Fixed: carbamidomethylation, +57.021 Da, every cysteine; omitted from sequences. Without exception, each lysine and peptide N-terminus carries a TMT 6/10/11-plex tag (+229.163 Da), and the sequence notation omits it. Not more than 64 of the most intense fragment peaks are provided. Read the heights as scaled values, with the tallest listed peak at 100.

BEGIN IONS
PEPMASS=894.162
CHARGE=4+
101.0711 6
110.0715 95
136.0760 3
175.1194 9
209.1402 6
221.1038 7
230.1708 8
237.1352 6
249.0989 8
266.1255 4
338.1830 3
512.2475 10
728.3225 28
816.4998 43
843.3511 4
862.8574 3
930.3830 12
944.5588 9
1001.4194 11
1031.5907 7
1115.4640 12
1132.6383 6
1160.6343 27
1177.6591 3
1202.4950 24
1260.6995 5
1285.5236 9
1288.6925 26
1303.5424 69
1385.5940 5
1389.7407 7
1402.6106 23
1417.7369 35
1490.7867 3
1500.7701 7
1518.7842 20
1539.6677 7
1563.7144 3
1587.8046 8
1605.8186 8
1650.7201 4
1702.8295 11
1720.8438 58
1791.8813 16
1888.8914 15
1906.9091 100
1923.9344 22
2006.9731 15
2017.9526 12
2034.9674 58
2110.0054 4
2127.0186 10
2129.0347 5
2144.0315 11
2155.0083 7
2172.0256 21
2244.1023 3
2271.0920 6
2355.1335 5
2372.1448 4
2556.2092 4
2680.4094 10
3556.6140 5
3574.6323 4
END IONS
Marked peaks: 101.0711 -> imm Q, 110.0715 -> imm H, 136.0760 -> imm Y, 175.1194 -> y1, 209.1402 -> internal HV-CO, 230.1708 -> intact tag, 237.1352 -> internal HV, 266.1255 -> internal QH, 338.1830 -> y2, 512.2475 -> y4, 728.3225 -> y6, 816.4998 -> b3, 843.3511 -> y7, 930.3830 -> y8, 944.5588 -> b4, 1001.4194 -> y9, 1031.5907 -> b5, 1115.4640 -> y10, 1132.6383 -> a6, 1160.6343 -> b6, 1202.4950 -> y11, 1260.6995 -> a7, 1285.5236 -> y12-H2O, 1288.6925 -> b7, 1303.5424 -> y12, 1385.5940 -> y13-NH3, 1389.7407 -> a8, 1402.6106 -> y13, 1417.7369 -> b8, 1490.7867 -> a9, 1500.7701 -> b9-H2O, 1518.7842 -> b9, 1539.6677 -> y14, 1587.8046 -> b10-H2O, 1605.8186 -> b10, 1702.8295 -> b11-H2O, 1720.8438 -> b11, 1791.8813 -> b12, 1888.8914 -> b13-H2O, 1906.9091 -> b13, 2006.9731 -> a14, 2017.9526 -> b14-NH3, 2034.9674 -> b14, 2144.0315 -> a15, 2155.0083 -> b15-NH3, 2172.0256 -> b15, 2271.0920 -> b16, 2355.1335 -> b17-NH3, 2372.1448 -> b17, 2556.2092 -> b19-NH3
Candidate: NKDQSEQETSDADQHVTSNASDSESSYR [0.99]
Mods: only the fixed ones
Elemental formula: C137[13C]8H227N41[15N]2O62
Calculated monoisotopic mass: 3572.6141 Da
Explained intensity: 91%
Backbone bonds with an ion: 23 of 27
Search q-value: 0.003
Species: Homo sapiens
Measured neutral mass: 3572.619 Da
Stretches of unproven order: N1-D3, S23-E24

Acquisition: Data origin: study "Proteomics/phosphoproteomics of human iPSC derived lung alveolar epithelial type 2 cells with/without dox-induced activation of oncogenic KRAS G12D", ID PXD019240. This one is from Homo sapiens. Sample details: strain: iPSC line with NKX2-1 GFP and SFTPC tdTomato reporters; material: iPSC-derived alveolar epithelial type 2 cells; genotype: doxycycline-inducible KRAS G12D in AAVS1; extract: whole proteome; tmt mix: doxycycline vs vehicle. The digest was prepared with trypsin. These spectra were measured on Q Exactive HF-X. Where isotope peaks gave a fragment's charge, it was converted to its singly charged m/z.